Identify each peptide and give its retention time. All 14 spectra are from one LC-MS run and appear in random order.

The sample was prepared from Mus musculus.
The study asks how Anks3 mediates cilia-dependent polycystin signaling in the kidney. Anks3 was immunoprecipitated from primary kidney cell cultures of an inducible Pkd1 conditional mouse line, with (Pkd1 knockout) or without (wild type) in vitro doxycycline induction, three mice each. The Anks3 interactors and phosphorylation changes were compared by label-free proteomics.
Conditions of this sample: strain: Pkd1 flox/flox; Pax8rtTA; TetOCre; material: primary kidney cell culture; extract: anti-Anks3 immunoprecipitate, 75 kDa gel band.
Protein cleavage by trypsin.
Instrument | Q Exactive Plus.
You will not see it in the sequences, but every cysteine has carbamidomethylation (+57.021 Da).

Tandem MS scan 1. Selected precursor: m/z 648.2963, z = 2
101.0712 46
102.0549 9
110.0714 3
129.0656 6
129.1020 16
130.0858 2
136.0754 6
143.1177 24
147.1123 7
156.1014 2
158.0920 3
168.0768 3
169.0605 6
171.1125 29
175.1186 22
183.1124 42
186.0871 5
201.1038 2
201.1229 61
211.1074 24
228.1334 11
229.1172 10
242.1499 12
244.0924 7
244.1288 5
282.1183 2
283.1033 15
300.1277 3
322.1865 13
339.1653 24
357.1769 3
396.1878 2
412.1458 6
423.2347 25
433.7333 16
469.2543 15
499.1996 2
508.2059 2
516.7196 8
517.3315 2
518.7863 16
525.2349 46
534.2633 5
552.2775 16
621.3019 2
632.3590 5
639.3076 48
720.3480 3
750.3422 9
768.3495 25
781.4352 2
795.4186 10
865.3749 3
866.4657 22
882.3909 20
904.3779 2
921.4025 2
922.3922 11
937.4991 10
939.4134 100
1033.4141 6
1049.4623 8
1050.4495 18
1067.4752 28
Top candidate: EVQGNESETFR, near certain, 99%
Identified fragments: 101.0712 = imm. Q, 102.0549 = a1, 158.0920 = y1-NH3, 175.1186 = y1, 186.0871 = QG internal, 201.1229 = a2, 211.1074 = b2-H2O, 228.1334 = VQ internal, 229.1172 = b2, 244.0924 = NE internal, 300.1277 = QGN internal, 322.1865 = y2, 339.1653 = b3-H2O, 357.1769 = b3, 396.1878 = b4-H2O, 423.2347 = y3, 525.2349 = y9-H2O++, 534.2633 = y4-H2O, 552.2775 = y4, 621.3019 = y5-H2O, 639.3076 = y5, 750.3422 = y6-H2O, 768.3495 = y6, 865.3749 = y7-NH3, 882.3909 = y7, 921.4025 = y8-H2O, 922.3922 = y8-NH3, 939.4134 = y8, 1049.4623 = y9-H2O, 1050.4495 = y9-NH3, 1067.4752 = y9
Recorded at 38.6 min

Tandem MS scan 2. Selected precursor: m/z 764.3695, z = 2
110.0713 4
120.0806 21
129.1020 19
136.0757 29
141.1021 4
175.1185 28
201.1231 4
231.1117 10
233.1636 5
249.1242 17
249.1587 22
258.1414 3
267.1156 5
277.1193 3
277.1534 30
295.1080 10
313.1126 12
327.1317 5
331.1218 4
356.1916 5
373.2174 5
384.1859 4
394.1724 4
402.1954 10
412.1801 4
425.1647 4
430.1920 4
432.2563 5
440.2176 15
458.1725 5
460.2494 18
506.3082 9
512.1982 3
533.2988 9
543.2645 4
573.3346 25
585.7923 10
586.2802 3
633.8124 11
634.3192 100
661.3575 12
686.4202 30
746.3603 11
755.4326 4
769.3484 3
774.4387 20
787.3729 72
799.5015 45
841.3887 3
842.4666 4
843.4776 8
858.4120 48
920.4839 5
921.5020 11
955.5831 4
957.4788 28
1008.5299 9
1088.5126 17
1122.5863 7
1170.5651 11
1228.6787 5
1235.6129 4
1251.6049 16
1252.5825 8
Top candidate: IYYMVAPSPEAMR, near certain, 99%
Identified fragments: 136.0757 = imm. Y, 175.1185 = y1, 249.1587 = a2, 277.1534 = b2, 440.2176 = b3, 458.1725 = YYM internal, 787.3729 = y7, 841.3887 = y8-NH3, 858.4120 = y8, 957.4788 = y9, 1088.5126 = y10
Recorded at 102.4 min

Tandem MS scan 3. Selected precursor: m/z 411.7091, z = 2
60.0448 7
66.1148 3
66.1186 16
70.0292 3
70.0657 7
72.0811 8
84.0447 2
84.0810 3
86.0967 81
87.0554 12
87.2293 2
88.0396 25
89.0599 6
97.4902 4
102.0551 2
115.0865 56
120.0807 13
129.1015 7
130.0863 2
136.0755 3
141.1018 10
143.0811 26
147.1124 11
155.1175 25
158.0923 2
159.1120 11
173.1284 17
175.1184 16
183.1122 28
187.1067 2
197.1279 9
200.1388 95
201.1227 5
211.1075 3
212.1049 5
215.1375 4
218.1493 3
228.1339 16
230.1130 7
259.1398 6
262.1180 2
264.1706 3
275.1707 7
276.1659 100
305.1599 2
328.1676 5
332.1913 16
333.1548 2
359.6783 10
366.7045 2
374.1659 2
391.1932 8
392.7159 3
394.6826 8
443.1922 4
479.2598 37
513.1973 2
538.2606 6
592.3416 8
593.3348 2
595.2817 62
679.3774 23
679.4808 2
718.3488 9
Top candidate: NLGFDTR, near certain, 99%
Identified fragments: 86.0967 = imm. L/I, 87.0554 = a1, 88.0396 = imm. D, 120.0807 = imm. F, 158.0923 = y1-NH3, 175.1184 = y1, 200.1388 = a2, 211.1075 = b2-NH3, 228.1339 = b2, 259.1398 = y2-NH3, 276.1659 = y2, 374.1659 = y3-NH3, 391.1932 = y3, 538.2606 = y4, 595.2817 = y5
Recorded at 53.5 min

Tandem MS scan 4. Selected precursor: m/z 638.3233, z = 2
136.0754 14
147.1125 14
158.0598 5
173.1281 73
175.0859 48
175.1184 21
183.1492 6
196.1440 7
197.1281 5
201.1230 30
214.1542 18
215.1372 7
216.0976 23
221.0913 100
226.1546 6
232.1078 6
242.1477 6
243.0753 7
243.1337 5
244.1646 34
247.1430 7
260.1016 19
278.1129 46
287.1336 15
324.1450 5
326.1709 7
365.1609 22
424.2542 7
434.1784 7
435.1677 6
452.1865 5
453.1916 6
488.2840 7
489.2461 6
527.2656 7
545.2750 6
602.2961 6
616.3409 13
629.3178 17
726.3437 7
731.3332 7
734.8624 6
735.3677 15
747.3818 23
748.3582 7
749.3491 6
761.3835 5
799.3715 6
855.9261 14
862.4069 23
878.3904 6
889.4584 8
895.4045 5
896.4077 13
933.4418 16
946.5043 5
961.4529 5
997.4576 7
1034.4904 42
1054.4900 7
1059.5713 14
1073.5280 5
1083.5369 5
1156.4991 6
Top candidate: QLTADMQALER, near certain, 99%
Identified fragments: 175.1184 = y1, 214.1542 = a2, 242.1477 = b2, 287.1336 = y2-NH3, 326.1709 = b3-NH3, 488.2840 = y4, 616.3409 = y5, 629.3178 = p-H2O++, 747.3818 = y6, 862.4069 = y7, 933.4418 = y8, 1034.4904 = y9
Recorded at 80.3 min

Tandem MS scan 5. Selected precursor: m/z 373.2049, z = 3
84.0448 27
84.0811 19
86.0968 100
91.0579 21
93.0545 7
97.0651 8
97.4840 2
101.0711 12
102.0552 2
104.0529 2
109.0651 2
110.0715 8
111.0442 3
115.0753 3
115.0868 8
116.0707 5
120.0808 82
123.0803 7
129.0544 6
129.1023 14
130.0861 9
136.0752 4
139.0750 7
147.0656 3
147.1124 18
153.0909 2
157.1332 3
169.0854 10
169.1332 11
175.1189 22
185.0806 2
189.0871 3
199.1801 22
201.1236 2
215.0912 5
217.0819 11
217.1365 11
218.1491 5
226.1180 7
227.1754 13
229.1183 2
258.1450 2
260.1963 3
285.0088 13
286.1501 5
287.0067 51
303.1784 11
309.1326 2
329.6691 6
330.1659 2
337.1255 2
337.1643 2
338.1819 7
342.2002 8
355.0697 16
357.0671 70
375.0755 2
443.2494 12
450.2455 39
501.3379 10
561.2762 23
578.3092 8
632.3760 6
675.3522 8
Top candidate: IIDTPQFQR, near certain, 99%
Identified fragments: 84.0448 = imm. Q-NH3, 86.0968 = imm. L/I, 101.0711 = imm. Q, 120.0808 = imm. F, 175.1189 = y1, 189.0871 = DT-CO internal, 199.1801 = a2, 201.1236 = ID-CO internal, 217.0819 = DT internal, 226.1180 = PQ internal, 227.1754 = b2, 229.1183 = ID internal, 286.1501 = y2-NH3, 303.1784 = y2, 329.6691 = y5-NH3++, 330.1659 = IDT internal, 338.1819 = y5++, 342.2002 = b3, 443.2494 = b4, 450.2455 = y3, 561.2762 = y4-NH3, 578.3092 = y4, 675.3522 = y5
Recorded at 67.8 min

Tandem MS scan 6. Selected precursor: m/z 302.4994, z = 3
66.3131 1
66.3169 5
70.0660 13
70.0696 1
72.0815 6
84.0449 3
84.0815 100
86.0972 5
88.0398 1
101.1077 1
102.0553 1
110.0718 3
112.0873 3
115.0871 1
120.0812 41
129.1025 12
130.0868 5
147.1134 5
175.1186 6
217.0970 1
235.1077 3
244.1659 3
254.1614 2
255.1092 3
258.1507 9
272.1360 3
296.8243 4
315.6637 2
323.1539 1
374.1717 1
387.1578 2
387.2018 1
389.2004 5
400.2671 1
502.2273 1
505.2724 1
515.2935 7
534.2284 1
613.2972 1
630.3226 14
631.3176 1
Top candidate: KFDDRPK, near certain, 99%
Identified fragments: 70.0660 = imm. P, 84.0815 = imm. K-NH3, 88.0398 = imm. D, 101.1077 = a1, 112.0873 = imm. R-NH3, 120.0812 = imm. F, 129.1025 = y1-H2O, 130.0868 = y1-NH3, 147.1134 = y1, 244.1659 = y2, 254.1614 = RP internal, 258.1507 = y4++, 272.1360 = DR internal, 296.8243 = p-NH3+++, 315.6637 = y5++, 323.1539 = b5-NH3++, 374.1717 = b3-NH3, 389.2004 = y6++, 400.2671 = y3, 515.2935 = y4, 534.2284 = FDDR internal, 613.2972 = y5-NH3, 630.3226 = y5
Recorded at 20.6 min

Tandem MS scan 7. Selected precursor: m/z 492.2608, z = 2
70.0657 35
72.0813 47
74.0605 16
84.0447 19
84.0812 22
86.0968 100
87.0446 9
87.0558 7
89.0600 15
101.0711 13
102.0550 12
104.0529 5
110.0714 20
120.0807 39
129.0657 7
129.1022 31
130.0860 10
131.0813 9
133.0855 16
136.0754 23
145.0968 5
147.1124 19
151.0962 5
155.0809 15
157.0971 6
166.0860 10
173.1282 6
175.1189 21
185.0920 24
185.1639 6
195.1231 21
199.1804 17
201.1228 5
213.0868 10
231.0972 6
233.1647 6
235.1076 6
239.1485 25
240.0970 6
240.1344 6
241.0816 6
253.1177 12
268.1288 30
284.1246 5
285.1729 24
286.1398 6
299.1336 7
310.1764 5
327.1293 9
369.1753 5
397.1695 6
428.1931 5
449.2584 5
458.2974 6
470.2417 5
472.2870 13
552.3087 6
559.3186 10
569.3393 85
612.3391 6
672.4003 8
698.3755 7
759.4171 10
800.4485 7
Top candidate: [Acetyl]-AATEPPSLR, near certain, 99%
Identified fragments: 70.0657 = imm. P, 74.0605 = imm. T, 84.0447 = imm. E-H2O, 86.0968 = imm. L/I, 102.0550 = imm. E, 157.0971 = a2, 175.1189 = y1, 185.0920 = b2, 268.1288 = b3-H2O, 285.1729 = y5++, 286.1398 = b3, 397.1695 = b4-H2O, 472.2870 = y4, 552.3087 = y5-NH3, 569.3393 = y5, 698.3755 = y6
Recorded at 60.5 min

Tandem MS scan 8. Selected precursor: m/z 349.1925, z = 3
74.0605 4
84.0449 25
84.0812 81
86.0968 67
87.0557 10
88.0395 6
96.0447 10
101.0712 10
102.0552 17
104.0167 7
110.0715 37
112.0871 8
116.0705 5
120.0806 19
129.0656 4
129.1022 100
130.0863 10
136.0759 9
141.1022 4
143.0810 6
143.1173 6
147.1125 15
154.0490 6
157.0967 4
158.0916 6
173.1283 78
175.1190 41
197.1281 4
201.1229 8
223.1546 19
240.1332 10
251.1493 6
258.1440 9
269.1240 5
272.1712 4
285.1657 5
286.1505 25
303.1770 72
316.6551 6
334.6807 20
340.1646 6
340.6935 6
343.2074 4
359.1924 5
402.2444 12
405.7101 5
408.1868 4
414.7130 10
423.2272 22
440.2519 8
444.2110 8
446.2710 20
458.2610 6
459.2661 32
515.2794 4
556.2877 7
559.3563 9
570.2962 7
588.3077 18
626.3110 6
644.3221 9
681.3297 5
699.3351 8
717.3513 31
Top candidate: SLKEEGVQR, near certain, 99%
Identified fragments: 84.0449 = imm. E-H2O, 84.0812 = imm. K-NH3, 86.0968 = imm. L/I, 101.0712 = imm. Q, 102.0552 = imm. E, 112.0871 = imm. R-NH3, 129.1022 = GV-CO internal, 157.0967 = GV internal, 158.0916 = y1-NH3, 173.1283 = a2, 175.1190 = y1, 201.1229 = b2, 240.1332 = KE-H2O internal, 258.1440 = KE internal, 285.1657 = y2-H2O, 286.1505 = y2-NH3, 303.1770 = y2, 402.2444 = y3, 414.7130 = y7-NH3++, 423.2272 = y7++, 440.2519 = b4-H2O, 444.2110 = KEEG internal, 458.2610 = b4, 459.2661 = y4, 570.2962 = y5-H2O, 588.3077 = y5, 626.3110 = b6-H2O, 644.3221 = b6, 699.3351 = y6-H2O, 717.3513 = y6
Recorded at 25.3 min

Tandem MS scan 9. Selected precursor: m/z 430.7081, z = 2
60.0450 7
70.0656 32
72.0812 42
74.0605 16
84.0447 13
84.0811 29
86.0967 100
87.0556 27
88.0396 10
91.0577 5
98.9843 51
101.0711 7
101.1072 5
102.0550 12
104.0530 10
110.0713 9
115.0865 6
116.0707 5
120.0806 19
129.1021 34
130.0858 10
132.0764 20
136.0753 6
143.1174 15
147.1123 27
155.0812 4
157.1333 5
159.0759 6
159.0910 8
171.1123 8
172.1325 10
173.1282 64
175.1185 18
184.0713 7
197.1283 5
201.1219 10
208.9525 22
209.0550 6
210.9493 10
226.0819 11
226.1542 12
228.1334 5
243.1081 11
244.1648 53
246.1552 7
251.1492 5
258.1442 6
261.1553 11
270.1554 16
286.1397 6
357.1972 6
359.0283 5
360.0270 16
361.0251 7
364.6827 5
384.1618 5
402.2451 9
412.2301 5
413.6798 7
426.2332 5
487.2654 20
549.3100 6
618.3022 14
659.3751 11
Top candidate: NQMGWPK, very likely, 90%
Identified fragments: 70.0656 = imm. P, 84.0447 = imm. Q-NH3, 84.0811 = imm. K-NH3, 87.0556 = a1, 101.0711 = imm. Q, 101.1072 = imm. K, 104.0530 = imm. M, 129.1021 = y1-H2O, 130.0858 = y1-NH3, 147.1123 = y1, 159.0910 = imm. W, 226.0819 = b2-NH3, 226.1542 = y2-H2O, 243.1081 = b2, 244.1648 = y2, 412.2301 = y3-H2O, 487.2654 = y4, 618.3022 = y5
Recorded at 53.5 min

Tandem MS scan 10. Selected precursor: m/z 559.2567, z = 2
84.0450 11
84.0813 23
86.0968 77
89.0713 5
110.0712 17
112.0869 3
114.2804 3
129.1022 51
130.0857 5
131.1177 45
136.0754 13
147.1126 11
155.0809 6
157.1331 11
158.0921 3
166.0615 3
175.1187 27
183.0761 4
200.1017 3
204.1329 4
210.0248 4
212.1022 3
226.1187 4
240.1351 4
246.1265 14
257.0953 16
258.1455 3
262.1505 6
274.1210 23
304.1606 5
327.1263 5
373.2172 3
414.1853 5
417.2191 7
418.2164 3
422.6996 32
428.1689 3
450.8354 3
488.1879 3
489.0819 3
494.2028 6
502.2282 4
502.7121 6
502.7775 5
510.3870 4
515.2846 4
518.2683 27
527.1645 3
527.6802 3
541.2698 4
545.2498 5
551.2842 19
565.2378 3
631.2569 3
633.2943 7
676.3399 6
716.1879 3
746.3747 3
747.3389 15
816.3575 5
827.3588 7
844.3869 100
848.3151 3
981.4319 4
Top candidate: ICPNDTGGQR, near certain, 99%
Identified fragments: 84.0450 = imm. Q-NH3, 86.0968 = imm. L/I, 112.0869 = imm. R-NH3, 158.0921 = y1-NH3, 175.1187 = y1, 212.1022 = PN internal, 246.1265 = a2, 274.1210 = b2, 414.1853 = y8-NH3++, 417.2191 = y4, 422.6996 = y8++, 494.2028 = y9-NH3++, 502.7121 = y9++, 518.2683 = y5, 633.2943 = y6, 747.3389 = y7, 827.3588 = y8-NH3, 844.3869 = y8
Recorded at 24.6 min

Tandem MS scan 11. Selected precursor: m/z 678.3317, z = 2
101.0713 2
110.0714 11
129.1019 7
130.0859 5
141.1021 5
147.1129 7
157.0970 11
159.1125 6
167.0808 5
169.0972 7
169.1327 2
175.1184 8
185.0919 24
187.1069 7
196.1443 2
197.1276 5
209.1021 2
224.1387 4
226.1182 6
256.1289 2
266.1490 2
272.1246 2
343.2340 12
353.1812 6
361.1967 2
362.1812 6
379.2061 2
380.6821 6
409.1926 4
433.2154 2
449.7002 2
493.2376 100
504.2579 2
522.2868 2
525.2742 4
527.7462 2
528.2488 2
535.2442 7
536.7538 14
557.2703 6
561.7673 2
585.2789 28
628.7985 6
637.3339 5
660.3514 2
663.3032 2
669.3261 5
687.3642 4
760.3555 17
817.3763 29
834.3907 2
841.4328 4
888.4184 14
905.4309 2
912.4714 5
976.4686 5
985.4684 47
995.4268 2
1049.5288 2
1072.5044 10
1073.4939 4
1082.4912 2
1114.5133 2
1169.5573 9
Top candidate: VSPSPAGPQGSSER, near certain, 99%
Identified fragments: 101.0713 = imm. Q, 157.0970 = SP-CO internal, 159.1125 = a2, 167.0808 = SP-H2O internal, 169.0972 = b2-H2O, 175.1184 = y1, 185.0919 = SP internal, 187.1069 = b2, 226.1182 = PQ internal, 256.1289 = SPA internal, 266.1490 = b3-H2O, 272.1246 = SPS internal, 353.1812 = b4-H2O, 380.6821 = y7++, 409.1926 = y8++, 493.2376 = y10++, 527.7462 = y11-H2O++, 528.2488 = y11-H2O++ M+1, 535.2442 = y5, 536.7538 = y11++, 585.2789 = y12++, 628.7985 = y13++, 663.3032 = y6, 669.3261 = p-H2O++, 760.3555 = y7, 817.3763 = y8, 888.4184 = y9, 985.4684 = y10, 1072.5044 = y11, 1169.5573 = y12
Recorded at 29.6 min

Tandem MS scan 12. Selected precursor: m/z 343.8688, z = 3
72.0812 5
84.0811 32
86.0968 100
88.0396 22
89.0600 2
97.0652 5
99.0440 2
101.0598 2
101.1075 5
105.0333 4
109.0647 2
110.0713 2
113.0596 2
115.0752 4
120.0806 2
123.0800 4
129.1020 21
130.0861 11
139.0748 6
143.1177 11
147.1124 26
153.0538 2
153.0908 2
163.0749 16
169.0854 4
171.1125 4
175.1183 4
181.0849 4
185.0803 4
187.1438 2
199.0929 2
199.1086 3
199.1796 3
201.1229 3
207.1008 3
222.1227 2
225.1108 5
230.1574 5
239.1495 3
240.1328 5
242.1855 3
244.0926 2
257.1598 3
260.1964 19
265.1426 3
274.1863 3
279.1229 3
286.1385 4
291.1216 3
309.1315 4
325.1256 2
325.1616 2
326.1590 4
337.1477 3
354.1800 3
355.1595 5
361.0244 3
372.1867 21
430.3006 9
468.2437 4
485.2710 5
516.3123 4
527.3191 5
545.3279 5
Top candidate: KQDLDGLIK, near certain, 99%
Identified fragments: 84.0811 = imm. K-NH3, 86.0968 = imm. L/I, 88.0396 = imm. D, 101.1075 = a1, 120.0806 = b2-H2O++, 129.1020 = y1-H2O, 130.0861 = y1-NH3, 143.1177 = GL-CO internal, 147.1124 = y1, 171.1125 = GL internal, 187.1438 = y3++, 239.1495 = b2-H2O, 240.1328 = b2-NH3, 242.1855 = y2-H2O, 244.0926 = QD internal, 257.1598 = b2, 260.1964 = y2, 286.1385 = LDG internal, 354.1800 = b3-H2O, 355.1595 = b3-NH3, 372.1867 = b3, 430.3006 = y4, 468.2437 = b4-NH3, 485.2710 = b4, 527.3191 = y5-H2O, 545.3279 = y5
Recorded at 61.2 min

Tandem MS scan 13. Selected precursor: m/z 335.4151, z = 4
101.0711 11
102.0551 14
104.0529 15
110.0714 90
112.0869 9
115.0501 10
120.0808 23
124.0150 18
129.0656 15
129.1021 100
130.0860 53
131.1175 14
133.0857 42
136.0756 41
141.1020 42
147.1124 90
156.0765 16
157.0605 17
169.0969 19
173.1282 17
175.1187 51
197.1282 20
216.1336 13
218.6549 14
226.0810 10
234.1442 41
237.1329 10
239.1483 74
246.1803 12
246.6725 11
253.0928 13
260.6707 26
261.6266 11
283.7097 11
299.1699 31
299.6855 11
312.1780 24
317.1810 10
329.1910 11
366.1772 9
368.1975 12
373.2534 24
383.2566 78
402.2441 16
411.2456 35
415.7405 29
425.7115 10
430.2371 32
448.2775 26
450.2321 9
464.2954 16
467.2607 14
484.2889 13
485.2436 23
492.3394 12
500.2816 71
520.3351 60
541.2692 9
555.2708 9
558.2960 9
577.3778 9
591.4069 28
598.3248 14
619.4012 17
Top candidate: SNSSIDHLGGHSK, near certain, 99%
Identified fragments: 110.0714 = imm. H, 129.1021 = y1-H2O, 130.0860 = y1-NH3, 147.1124 = y1, 216.1336 = y2-H2O, 234.1442 = y2, 366.1772 = IDH internal, 368.1975 = y7++, 425.7115 = y8++, 485.2436 = y5, 598.3248 = y6
Recorded at 27.0 min

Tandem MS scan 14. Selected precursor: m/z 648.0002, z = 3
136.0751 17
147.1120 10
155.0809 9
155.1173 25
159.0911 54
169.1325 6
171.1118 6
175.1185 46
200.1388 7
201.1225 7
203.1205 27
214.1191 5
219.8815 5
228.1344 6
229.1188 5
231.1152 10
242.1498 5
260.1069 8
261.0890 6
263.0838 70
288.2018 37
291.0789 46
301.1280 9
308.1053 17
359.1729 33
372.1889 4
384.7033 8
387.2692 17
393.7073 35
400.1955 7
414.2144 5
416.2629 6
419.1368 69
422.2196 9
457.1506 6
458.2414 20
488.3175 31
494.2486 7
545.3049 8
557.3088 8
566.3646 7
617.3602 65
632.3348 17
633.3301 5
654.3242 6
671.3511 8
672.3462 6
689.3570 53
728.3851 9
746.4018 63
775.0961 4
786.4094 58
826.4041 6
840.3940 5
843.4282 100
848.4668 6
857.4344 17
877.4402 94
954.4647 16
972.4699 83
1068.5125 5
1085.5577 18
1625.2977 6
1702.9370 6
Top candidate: VMQVVNWLEGPGSEQLR, near certain, 99%
Identified fragments: 155.0809 = GP internal, 159.0911 = imm. W, 175.1185 = y1, 200.1388 = QV-CO internal, 203.1205 = a2, 214.1191 = VN internal, 228.1344 = QV internal, 231.1152 = b2, 242.1498 = QL internal, 260.1069 = MQ internal, 288.2018 = y2, 301.1280 = NW internal, 359.1729 = b3, 384.7033 = y7-H2O++, 393.7073 = y7++, 400.1955 = VNW internal, 414.2144 = NWL internal, 416.2629 = y3, 422.2196 = y8++, 458.2414 = b4, 545.3049 = y4, 557.3088 = b5, 632.3348 = y5, 654.3242 = b6-NH3, 671.3511 = b6, 689.3570 = y6, 786.4094 = y7, 826.4041 = y8-NH3, 840.3940 = b7-NH3, 843.4282 = y8, 857.4344 = b7, 954.4647 = y9-H2O, 972.4699 = y9, 1085.5577 = y10
Recorded at 138.7 min